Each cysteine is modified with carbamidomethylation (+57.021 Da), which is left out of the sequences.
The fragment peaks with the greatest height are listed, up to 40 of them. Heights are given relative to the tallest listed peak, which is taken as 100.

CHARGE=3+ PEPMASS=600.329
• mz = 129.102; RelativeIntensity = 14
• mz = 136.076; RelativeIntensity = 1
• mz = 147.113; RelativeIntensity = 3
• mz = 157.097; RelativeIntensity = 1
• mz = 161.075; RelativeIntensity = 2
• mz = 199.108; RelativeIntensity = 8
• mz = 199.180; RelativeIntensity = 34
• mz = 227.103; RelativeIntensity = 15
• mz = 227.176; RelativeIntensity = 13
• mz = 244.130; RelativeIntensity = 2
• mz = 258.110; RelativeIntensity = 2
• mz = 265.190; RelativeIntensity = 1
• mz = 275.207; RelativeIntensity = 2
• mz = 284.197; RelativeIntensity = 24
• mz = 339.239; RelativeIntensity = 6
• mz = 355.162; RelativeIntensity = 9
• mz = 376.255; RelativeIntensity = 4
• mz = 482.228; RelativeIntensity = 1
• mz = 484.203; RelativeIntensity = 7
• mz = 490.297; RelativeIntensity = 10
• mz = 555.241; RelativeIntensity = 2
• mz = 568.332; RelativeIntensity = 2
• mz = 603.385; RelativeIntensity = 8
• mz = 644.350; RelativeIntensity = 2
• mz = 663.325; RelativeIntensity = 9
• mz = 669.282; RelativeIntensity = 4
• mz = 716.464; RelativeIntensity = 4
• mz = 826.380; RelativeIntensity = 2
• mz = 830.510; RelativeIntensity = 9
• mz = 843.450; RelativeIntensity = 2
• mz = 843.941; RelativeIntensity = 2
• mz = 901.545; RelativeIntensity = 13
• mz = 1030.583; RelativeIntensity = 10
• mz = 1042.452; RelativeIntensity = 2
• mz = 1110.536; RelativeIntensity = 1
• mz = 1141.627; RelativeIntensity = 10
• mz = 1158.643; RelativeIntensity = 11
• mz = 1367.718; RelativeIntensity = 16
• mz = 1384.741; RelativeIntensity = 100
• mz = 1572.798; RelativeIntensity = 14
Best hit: LLGMPEQEANIINTKK - almost certain
Elemental formula: C78H135N21O25S
Monoisotopic mass: 1797.9659 Da
Backbone bonds with an ion: 15 of 15
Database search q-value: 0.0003
From protein: RING-type E3 ubiquitin transferase (NEMVEDRAFT_v1g244505, A7SDG7)
Species: Nematostella vectensis
Residues the ladder does not order: none
Annotation: {"y12": 1384.741, "a2": 199.180, "b3": 284.197, "y12-NH3": 1367.718, "int. PE": 227.103, "y14": 1572.798, "y1-H2O": 129.102, "b2": 227.176, "y8": 901.545, "y10": 1158.643, "y4": 490.297, "y9": 1030.583, "y10-NH3": 1141.627, "int. PEQ": 355.162, "y7": 830.510, "y5": 603.385, "int. PE-CO": 199.108, "int. PEQE": 484.203, "y3": 376.255, "y6": 716.464, "int. PEQEAN": 669.282, "y1": 147.113, "y2": 275.207, "int. PEQEA": 555.241, "y11^2": 644.350, "y15^2": 843.450, "int. EQ": 258.110}

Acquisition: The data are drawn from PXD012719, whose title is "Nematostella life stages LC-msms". Species: Nematostella vectensis. enzyme=trypsin. Data acquired on Q Exactive. Peaks come from MaxQuant's processed lists, in which most multiply charged fragments are given as 1+.